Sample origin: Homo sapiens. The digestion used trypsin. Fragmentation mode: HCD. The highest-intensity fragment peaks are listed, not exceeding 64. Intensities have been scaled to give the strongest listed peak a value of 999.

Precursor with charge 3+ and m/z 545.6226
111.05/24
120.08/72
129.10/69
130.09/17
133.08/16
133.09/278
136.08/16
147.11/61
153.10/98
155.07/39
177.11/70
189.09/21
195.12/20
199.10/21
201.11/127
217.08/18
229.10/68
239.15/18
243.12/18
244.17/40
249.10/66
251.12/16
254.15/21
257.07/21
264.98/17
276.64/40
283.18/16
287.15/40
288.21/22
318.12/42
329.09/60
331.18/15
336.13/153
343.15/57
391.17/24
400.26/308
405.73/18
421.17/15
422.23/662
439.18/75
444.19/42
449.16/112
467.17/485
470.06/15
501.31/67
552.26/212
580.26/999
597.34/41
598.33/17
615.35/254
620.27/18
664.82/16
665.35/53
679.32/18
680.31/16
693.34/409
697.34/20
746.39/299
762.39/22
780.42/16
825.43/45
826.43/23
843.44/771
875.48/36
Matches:
1) (-17.03)-QHSMILVPMNTPGVK - secure
PTMs: cyclisation to pyroglutamate on the N-terminus | Explained intensity: 82% | Bond coverage: 11 of 14 | From protein: Acyl-CoA dehydrogenase family member 11 (ACAD11, Q709F0) | Organism: Homo sapiens
Peak assignments: y1 at 147.11, y4 at 400.26, y5 at 501.31, y6 at 615.35, y7 at 746.39, y8 at 843.44, y8++ at 422.23, b2 at 249.10, b3 at 336.13, b4 at 467.17, b5 at 580.26, b6 at 693.34, y1-H2O at 129.10, y1-NH3 at 130.09, y6-H2O at 597.34, y6-NH3 at 598.33, y8-H2O at 825.43, y8-NH3 at 826.43, b3-H2O at 318.12, b4-H2O at 449.16, a4 at 439.18, a5 at 552.26, a6 at 665.35, int. PM-CO at 201.11, int. PM at 229.10, int. PGV at 254.15, int. PMN at 343.15, int. PMNT at 444.19